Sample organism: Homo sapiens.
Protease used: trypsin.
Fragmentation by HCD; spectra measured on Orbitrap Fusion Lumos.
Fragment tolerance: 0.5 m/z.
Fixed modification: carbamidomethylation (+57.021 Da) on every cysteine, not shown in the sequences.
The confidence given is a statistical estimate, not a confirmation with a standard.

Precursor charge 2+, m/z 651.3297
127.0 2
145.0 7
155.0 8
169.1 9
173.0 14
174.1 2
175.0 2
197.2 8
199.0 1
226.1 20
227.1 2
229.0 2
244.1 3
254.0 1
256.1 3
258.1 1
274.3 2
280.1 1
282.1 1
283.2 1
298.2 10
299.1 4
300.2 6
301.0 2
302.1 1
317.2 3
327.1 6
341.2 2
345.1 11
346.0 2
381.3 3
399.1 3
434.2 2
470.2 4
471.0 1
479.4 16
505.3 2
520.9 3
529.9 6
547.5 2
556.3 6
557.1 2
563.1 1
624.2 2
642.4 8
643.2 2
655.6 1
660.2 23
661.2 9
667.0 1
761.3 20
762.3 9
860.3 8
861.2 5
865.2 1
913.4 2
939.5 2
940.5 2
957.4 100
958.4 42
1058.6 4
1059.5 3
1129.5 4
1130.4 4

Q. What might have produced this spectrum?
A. ATATPVTPEMQR, probability 99%

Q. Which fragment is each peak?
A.
145.0	a2
155.0	b2-H2O
173.0	b2
175.0	y1
226.1	b3-H2O
244.1	b3
317.2	a4
327.1	b4-H2O
345.1	b4
381.3	y6^2+
434.2	y3
470.2	y8-H2O^2+
479.4	y8^2+
529.9	y9^2+
556.3	y10-H2O^2+
660.2	y5
661.2	y5 M+1
761.3	y6
762.3	y6 M+1
860.3	y7
861.2	y7 M+1
940.5	y8-NH3
957.4	y8
958.4	y8 M+1
1058.6	y9
1059.5	y9 M+1
1129.5	y10
1130.4	y10 M+1

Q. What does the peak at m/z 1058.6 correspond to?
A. At m/z 1058.6: y9, corresponding to the last 9 residues (TPVTPEMQR), charge 1+.

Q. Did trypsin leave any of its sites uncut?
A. None present.

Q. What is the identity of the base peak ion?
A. You are looking at y8 at m/z 957.4, which corresponds to the last 8 residues (PVTPEMQR), charge 1+.